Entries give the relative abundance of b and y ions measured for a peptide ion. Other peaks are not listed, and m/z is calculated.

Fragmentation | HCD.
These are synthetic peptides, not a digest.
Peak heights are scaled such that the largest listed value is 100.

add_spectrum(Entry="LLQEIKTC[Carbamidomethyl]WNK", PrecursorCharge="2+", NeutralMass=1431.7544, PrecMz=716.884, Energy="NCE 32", ms2={147.113: (27.2, "y1"), 227.175: (59.8, "b2"), 261.156: (40.8, "y2"), 355.234: (45.1, "b3"), 418.708: (2.8, "y6²⁺"), 447.235: (19.8, "y3"), 475.250: (6.3, "y7²⁺"), 484.277: (59.1, "b4"), 539.771: (4.2, "y8²⁺"), 597.361: (12.9, "b5"), 603.800: (71.6, "y9²⁺"), 607.266: (36.0, "y4"), 643.832: (2.2, "b10²⁺"), 660.342: (77.0, "y10²⁺"), 708.313: (79.4, "y5"), 826.503: (7.2, "b7"), 836.408: (100.0, "y6"), 949.492: (75.2, "y7"), 986.534: (9.2, "b8"), 1078.535: (90.9, "y8"), 1206.594: (64.8, "y9"), 1286.656: (6.4, "b10"), 1319.678: (4.9, "y10")})

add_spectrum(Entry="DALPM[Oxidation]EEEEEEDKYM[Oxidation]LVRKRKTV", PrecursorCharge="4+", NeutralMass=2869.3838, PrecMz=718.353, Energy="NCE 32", ms2={118.086: (0.6, "y1"), 187.071: (84.2, "b2"), 211.147: (1.7, "y5³⁺"), 219.134: (0.8, "y2"), 300.155: (22.0, "b3"), 347.229: (1.5, "y3"), 397.208: (1.1, "b4"), 479.962: (2.7, "y11³⁺"), 500.343: (1.6, "y8²⁺"), 503.330: (1.2, "y4"), 518.305: (8.5, "y12³⁺"), 561.319: (2.8, "y13³⁺"), 573.861: (3.0, "y9²⁺"), 604.333: (5.2, "y14³⁺"), 631.425: (2.3, "y5"), 647.347: (5.9, "y15³⁺"), 655.392: (13.2, "y10²⁺"), 690.361: (3.7, "y16³⁺"), 719.440: (23.0, "y11²⁺"), 733.376: (5.2, "y17³⁺"), 776.390: (11.3, "y18³⁺"), 776.953: (8.1, "y12²⁺"), 825.402: (23.0, "y19³⁺"), 841.475: (14.1, "y13²⁺"), 857.753: (100.0, "y20³⁺"), 895.447: (4.3, "y21³⁺"), 905.996: (10.7, "y14²⁺"), 970.517: (9.8, "y15²⁺"), 1035.038: (11.1, "y16²⁺"), 1099.560: (8.0, "y17²⁺"), 1164.081: (15.9, "y18²⁺"), 1237.599: (3.7, "y19²⁺")})

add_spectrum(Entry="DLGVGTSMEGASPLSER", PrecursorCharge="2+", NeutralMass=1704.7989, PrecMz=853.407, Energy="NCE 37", ms2={175.119: (43.0, "y1"), 229.118: (65.8, "b2"), 286.140: (100.0, "b3"), 304.162: (6.6, "y2"), 385.208: (3.8, "b4"), 391.194: (10.3, "y3"), 601.330: (39.6, "y5"), 688.362: (32.0, "y6"), 759.400: (12.1, "y7"), 816.421: (77.1, "y8"), 945.464: (47.9, "y9"), 1076.504: (30.3, "y10"), 1163.536: (41.7, "y11"), 1264.584: (17.4, "y12"), 1321.605: (59.1, "y13"), 1420.674: (4.4, "y14"), 1477.695: (6.3, "y15")})

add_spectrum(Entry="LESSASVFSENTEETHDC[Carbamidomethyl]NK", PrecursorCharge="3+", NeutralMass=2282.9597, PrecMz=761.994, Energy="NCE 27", ms2={147.113: (4.4, "y1"), 243.134: (46.3, "b2"), 330.166: (4.2, "b3"), 421.186: (4.2, "y3"), 536.213: (5.2, "y4"), 624.251: (5.1, "y10²⁺"), 673.272: (6.6, "y5"), 732.289: (20.9, "y12²⁺"), 774.320: (11.7, "y6"), 805.823: (66.8, "y13²⁺"), 855.357: (19.2, "y14²⁺"), 898.873: (46.4, "y15²⁺"), 903.362: (7.8, "y7"), 934.392: (22.1, "y16²⁺"), 977.908: (15.1, "y17²⁺"), 1012.413: (17.4, "b18²⁺"), 1021.424: (100.0, "y18²⁺"), 1032.405: (7.2, "y8"), 1133.453: (5.2, "y9"), 1247.496: (15.7, "y10"), 1376.538: (5.5, "y11"), 1463.570: (16.3, "y12"), 1610.639: (15.6, "y13")})

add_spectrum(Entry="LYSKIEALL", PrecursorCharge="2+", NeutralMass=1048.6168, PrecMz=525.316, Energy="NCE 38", ms2={132.102: (100.0, "y1"), 245.186: (27.3, "y2"), 277.155: (29.7, "b2"), 316.223: (1.2, "y3"), 364.187: (8.3, "b3"), 367.708: (0.6, "b6²⁺"), 403.226: (0.7, "b7²⁺"), 445.266: (1.5, "y4"), 492.282: (22.0, "b4"), 605.366: (16.6, "b5"), 686.445: (2.2, "y6"), 734.408: (15.2, "b6"), 773.477: (12.0, "y7"), 805.445: (36.5, "b7"), 918.529: (3.6, "b8"), 936.540: (2.2, "y8")})

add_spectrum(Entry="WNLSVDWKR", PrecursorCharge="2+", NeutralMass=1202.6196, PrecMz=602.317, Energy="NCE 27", ms2={175.119: (14.8, "y1"), 301.130: (85.2, "b2"), 303.214: (7.3, "y2"), 414.214: (17.6, "b3"), 452.256: (20.7, "y7²⁺"), 489.293: (27.1, "y3"), 501.246: (7.0, "b4"), 509.277: (29.0, "y8²⁺"), 604.320: (26.7, "y4"), 703.389: (30.4, "y5"), 790.421: (97.5, "y6"), 903.505: (100.0, "y7"), 1017.548: (34.9, "y8"), 1029.515: (19.6, "b8")})

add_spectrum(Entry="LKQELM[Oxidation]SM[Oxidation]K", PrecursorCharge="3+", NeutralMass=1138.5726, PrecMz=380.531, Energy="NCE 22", ms2={147.113: (11.1, "y1"), 191.094: (1.3, "y3²⁺"), 242.186: (6.9, "b2"), 250.147: (2.8, "b4²⁺"), 264.611: (4.2, "y4²⁺"), 294.148: (2.2, "y2"), 306.689: (8.4, "b5²⁺"), 321.153: (7.1, "y5²⁺"), 370.245: (2.9, "b3"), 381.180: (71.2, "y3"), 423.723: (3.2, "b7²⁺"), 449.704: (5.1, "y7²⁺"), 499.287: (18.4, "b4"), 513.752: (100.0, "y8²⁺"), 528.216: (34.7, "y4"), 612.372: (6.1, "b5"), 641.300: (2.8, "y5"), 770.342: (2.3, "y6"), 898.401: (2.7, "y7")})

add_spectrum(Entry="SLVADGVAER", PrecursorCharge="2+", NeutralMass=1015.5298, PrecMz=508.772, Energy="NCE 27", ms2={175.119: (10.7, "y1"), 201.123: (72.8, "b2"), 300.192: (26.6, "b3"), 371.229: (2.9, "b4"), 375.199: (6.4, "y3"), 408.714: (9.5, "y8²⁺"), 465.256: (2.1, "y9²⁺"), 474.267: (4.5, "y4"), 486.256: (4.9, "b5"), 531.289: (44.7, "y5"), 642.346: (5.6, "b7"), 646.315: (48.1, "y6"), 717.353: (100.0, "y7"), 816.421: (67.1, "y8")})

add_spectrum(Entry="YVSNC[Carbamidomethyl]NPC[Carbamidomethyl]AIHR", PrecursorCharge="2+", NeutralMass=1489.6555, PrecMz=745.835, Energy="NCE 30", ms2={175.119: (11.6, "y1"), 263.139: (21.3, "b2"), 312.178: (15.7, "y2"), 571.253: (12.9, "y9²⁺"), 614.769: (51.9, "y10²⁺"), 753.382: (100.0, "y6"), 867.425: (43.1, "y7"), 1027.456: (14.8, "y8"), 1228.531: (65.0, "y10")})

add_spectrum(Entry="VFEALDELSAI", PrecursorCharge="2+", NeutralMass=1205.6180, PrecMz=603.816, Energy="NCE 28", ms2={132.102: (100.0, "y1"), 203.139: (84.8, "y2"), 247.144: (22.5, "b2"), 290.171: (23.5, "y3"), 376.187: (24.1, "b3"), 447.224: (14.0, "b4"), 560.308: (18.1, "b5"), 675.335: (17.2, "b6"), 804.377: (55.6, "b7"), 917.461: (16.7, "b8")})

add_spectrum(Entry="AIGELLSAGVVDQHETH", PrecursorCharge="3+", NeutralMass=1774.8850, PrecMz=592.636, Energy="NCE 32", ms2={156.077: (39.8, "y1"), 185.128: (74.6, "b2"), 242.150: (29.5, "b3"), 257.124: (21.0, "y2"), 371.193: (40.4, "b4"), 383.659: (3.9, "y6²⁺"), 386.167: (15.1, "y3"), 433.194: (21.0, "y7²⁺"), 482.728: (7.9, "y8²⁺"), 484.277: (12.9, "b5"), 511.239: (34.5, "y9²⁺"), 523.226: (39.0, "y4"), 546.757: (28.7, "y10²⁺"), 590.273: (56.2, "y11²⁺"), 646.815: (38.5, "y12²⁺"), 651.284: (27.2, "y5"), 703.357: (17.1, "y13²⁺"), 766.311: (68.3, "y6"), 796.389: (24.3, "y15²⁺"), 865.380: (89.6, "y7"), 964.448: (16.0, "y8"), 1021.470: (100.0, "y9"), 1092.507: (55.5, "y10"), 1179.539: (97.7, "y11"), 1292.623: (17.4, "y12")})

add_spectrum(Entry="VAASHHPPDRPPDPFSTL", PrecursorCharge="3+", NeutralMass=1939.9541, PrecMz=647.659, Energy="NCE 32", ms2={132.102: (44.9, "y1"), 171.113: (35.1, "b2"), 233.150: (53.6, "y2"), 242.150: (4.1, "b3"), 320.182: (6.7, "y3"), 466.241: (34.9, "b5"), 467.250: (3.1, "y4"), 603.300: (86.3, "b6"), 669.838: (13.5, "y12²⁺"), 689.337: (100.0, "b13²⁺"), 700.353: (3.4, "b7"), 737.863: (26.5, "b14²⁺"), 738.367: (21.3, "y13²⁺"), 776.383: (20.4, "y7"), 797.405: (24.1, "b8"), 811.397: (47.5, "b15²⁺"), 850.413: (8.0, "y15²⁺"), 854.913: (28.2, "b16²⁺"), 885.932: (15.6, "y16²⁺"), 905.437: (9.3, "b17²⁺"), 912.432: (18.3, "b9"), 921.450: (16.8, "y17²⁺"), 1029.536: (3.4, "y9"), 1068.533: (2.7, "b10"), 1241.616: (3.5, "y11"), 1338.669: (31.7, "y12")})

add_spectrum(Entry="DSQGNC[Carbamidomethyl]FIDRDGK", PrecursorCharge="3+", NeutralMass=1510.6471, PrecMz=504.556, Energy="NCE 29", ms2={147.113: (15.4, "y1"), 203.066: (13.6, "b2"), 204.134: (31.3, "y2"), 295.648: (2.7, "y5²⁺"), 352.190: (6.9, "y6²⁺"), 425.725: (6.1, "y7²⁺"), 475.262: (13.3, "y4"), 505.740: (23.3, "y8²⁺"), 562.761: (8.5, "y9²⁺"), 590.289: (23.3, "y5"), 591.272: (100.0, "y10²⁺"), 655.301: (24.7, "y11²⁺"), 703.373: (26.9, "y6"), 850.442: (19.9, "y7"), 1010.472: (6.7, "y8")})